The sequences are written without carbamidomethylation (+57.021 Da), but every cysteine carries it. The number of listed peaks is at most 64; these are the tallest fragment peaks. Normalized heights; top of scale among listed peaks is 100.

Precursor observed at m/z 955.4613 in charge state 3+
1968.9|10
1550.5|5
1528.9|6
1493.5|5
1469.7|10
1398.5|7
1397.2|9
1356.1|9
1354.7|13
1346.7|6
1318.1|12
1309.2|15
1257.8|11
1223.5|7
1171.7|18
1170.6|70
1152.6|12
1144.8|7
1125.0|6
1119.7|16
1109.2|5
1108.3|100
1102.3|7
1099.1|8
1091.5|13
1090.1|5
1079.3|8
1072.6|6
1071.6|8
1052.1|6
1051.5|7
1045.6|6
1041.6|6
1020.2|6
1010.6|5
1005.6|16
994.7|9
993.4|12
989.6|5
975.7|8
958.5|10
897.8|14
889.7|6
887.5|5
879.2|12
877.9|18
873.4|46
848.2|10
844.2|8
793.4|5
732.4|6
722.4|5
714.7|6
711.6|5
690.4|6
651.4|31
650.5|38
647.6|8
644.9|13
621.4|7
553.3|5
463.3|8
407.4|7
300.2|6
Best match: DDPETEEAALVAIDYINQNLPWGYK (confidence 0.99)
Elemental formula: C129H190N30O44; Error: +2.4 ppm; Intensity explained: 58%; From protein: Alpha-2-HS-glycoprotein (AHSG, P02765); Location: 33-57; Protein's organism: Homo sapiens; Measured neutral mass: 2863.362 Da; Termini: one end was not made by the enzyme; Order not shown by the fragments: P3-A8, Y15-I16, W22-K25
Assigned peaks: 553.3 y(4); 650.5 y(5); 1005.6 y(8); 1119.7 y(9); 848.2 y(14)++; 897.8 y(15)++; 989.6 y(17)++; 1318.1 y(23)++; 887.5 b(8); 958.5 b(9); 1071.6 b(10); 1170.6 b(11); 621.4 b(12)++; 1354.7 b(13); 1469.7 b(14); 873.4 b(16)++; 994.7 b(18)++; 1051.5 b(19)++; 1108.3 b(20)++; 1152.6 b(11)-H2O; 1099.1 b(20)-H2O++; 300.2 a(3); 1072.6 b(10) M+1; 1171.7 b(11) M+1

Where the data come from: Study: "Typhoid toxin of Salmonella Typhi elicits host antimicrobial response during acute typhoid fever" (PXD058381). In terms of species, the sample is from Homo sapiens. Experimental condition: material: blood plasma, immunodepleted of 14 abundant proteins. The protease here was trypsin. MS instrument: LTQ Orbitrap Elite | fragmentation: CID. MS2 resolution: low (0.5 m/z tolerance).